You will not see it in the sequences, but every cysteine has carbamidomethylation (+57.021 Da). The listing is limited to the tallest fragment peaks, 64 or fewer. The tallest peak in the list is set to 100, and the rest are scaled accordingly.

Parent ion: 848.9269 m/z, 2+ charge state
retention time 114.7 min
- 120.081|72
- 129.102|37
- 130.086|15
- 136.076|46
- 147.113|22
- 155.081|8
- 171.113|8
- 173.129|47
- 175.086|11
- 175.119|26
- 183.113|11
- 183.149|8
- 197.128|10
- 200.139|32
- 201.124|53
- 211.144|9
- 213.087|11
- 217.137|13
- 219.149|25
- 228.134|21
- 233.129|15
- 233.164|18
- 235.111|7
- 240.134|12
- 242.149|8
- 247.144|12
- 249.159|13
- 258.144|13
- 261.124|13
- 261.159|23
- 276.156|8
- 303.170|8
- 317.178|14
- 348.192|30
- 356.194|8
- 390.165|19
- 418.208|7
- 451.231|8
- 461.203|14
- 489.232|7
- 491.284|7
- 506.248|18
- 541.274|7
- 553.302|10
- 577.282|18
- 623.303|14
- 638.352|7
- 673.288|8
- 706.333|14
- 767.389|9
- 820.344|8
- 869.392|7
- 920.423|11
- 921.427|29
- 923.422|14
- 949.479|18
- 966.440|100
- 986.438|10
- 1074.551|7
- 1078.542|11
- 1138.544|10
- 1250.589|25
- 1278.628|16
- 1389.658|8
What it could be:
* SIFVGNIPYEATEEK, very high, 99%
Chemical formula: C77H117N17O26; Monoisotopic mass: 1695.8356 Da; Matched intensity: 67%; Backbone bonds with an ion: 10 of 14; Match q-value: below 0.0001; Source protein: Putative rna recognition motif containing protein (G4VFB6); Protein positions: 17-31; Precursor neutral mass: 1695.839 Da; Order taken from the database: S1-I2, G5-I7, T12-E13
Identified fragments: immonium F (120.08) | y1-H2O (129.10) | y1-NH3 (130.09) | immonium Y (136.08) | y1 (147.11) | a2 (173.13) | b2-H2O (183.11) | internal-IP-CO (183.15) | internal-NI-CO (200.14) | b2 (201.12) | internal-IP (211.14) | internal-FV-CO (219.15) | internal-NI (228.13) | internal-PY-CO (233.13) | internal-IF-CO (233.16) | internal-FV (247.14) | y2-H2O (258.14) | internal-PY (261.12) | internal-IF (261.16) | y2 (276.16) | b3 (348.19) | internal-PYE (390.17) | internal-FVGN (418.21) | internal-PYEA (461.20) | y4 (506.25) | y5 (577.28) | y6 (706.33) | y7 (869.39) | y8 (966.44) | y11 (1250.59)

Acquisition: Source species: Schistosoma mansoni. Conditions of this sample: material: male head; time: adult, 45 days after mouse infection; sex: male. Proteolysis was carried out with trypsin.